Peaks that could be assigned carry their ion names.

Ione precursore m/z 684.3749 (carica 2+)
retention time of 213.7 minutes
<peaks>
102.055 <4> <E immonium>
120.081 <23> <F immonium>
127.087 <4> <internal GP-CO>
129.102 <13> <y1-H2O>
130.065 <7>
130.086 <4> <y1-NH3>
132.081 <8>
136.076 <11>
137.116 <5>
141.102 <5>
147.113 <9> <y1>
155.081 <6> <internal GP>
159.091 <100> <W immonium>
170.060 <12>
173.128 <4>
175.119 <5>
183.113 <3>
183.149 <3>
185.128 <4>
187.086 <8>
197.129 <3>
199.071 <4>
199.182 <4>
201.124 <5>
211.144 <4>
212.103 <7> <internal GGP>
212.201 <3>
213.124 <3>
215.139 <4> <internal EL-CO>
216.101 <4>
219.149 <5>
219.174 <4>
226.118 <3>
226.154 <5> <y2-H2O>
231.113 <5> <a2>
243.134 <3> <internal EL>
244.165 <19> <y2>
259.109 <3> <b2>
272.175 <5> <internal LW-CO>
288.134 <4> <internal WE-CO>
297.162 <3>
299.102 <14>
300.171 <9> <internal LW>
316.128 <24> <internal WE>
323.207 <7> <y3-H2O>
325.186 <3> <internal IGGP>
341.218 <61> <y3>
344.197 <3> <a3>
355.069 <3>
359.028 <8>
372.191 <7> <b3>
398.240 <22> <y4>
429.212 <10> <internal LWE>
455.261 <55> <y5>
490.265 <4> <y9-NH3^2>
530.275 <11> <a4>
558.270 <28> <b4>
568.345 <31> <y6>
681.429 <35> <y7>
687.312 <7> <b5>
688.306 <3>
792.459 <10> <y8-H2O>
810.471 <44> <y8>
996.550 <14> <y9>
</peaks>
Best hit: [Gln->pyro-Glu]-QFLWELIGGPPK - 99%
Chemical formula: C68H98N14O16; Precursor mass error: +4.9 ppm; Protein: Thrombospondin-2 (THBS2, P35442); Residues: 302-313; Stretches of unproven order: Q1-F2

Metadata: Sample species: Homo sapiens. Recorded for this sample: material: breast tumour tissue (FFPE) spiked with super-SILAC mix. Fragmentation method: HCD.